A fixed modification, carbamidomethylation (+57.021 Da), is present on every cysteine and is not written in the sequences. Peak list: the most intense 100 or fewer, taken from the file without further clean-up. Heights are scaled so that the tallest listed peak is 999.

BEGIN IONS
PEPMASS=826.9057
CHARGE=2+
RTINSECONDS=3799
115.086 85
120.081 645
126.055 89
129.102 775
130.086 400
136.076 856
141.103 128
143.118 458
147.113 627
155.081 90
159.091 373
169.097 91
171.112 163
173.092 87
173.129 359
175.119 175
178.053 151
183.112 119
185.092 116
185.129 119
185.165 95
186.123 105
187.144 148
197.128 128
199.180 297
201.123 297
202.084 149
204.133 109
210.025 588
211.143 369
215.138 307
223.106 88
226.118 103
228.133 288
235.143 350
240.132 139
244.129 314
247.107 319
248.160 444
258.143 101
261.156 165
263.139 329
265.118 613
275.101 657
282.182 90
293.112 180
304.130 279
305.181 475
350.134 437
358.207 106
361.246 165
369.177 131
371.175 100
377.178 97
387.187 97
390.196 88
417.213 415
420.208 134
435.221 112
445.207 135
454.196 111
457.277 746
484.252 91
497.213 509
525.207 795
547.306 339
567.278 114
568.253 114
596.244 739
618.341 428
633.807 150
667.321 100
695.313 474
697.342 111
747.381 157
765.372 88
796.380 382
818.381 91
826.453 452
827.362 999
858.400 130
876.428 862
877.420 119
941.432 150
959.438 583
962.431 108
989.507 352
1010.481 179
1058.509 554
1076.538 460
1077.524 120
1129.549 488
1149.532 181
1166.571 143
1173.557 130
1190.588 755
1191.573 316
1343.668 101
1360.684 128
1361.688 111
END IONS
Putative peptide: EYGINSIEEAAEVTK 0.99
Chemical formula: C71H113N17O28 | Monoisotopic mass: 1651.7941 Da | Precursor error: +1.7 ppm | Share of listed intensity explained: 32% | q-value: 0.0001 | Observed mass: 1651.797 Da | Stretches of unproven order: E1-Y2, A11-V13
Annotation: [(147.113, "y1"), (248.160, "y2"), (547.306, "y5"), (618.341, "y6"), (747.381, "y7"), (876.428, "y8"), (989.507, "y9"), (1076.538, "y10"), (1190.588, "y11"), (1360.684, "y13"), (293.112, "b2"), (350.134, "b3"), (129.102, "y1-H2O"), (130.086, "y1-NH3"), (1173.557, "y11-NH3"), (1343.668, "y13-NH3"), (275.101, "b2-H2O"), (445.207, "b4-H2O"), (265.118, "a2"), (818.381, "precursor-NH3++"), (136.076, "imm. Y"), (1361.688, "y13 isotope")]

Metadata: Sample conditions: organism: human gut metagenome; material: feces; clinical group: healthy; extract: protein fraction from sequential DNA/RNA/protein extraction, in-gel tryptic digest. For digestion, trypsin was used. Spectrometer: Q Exactive HF.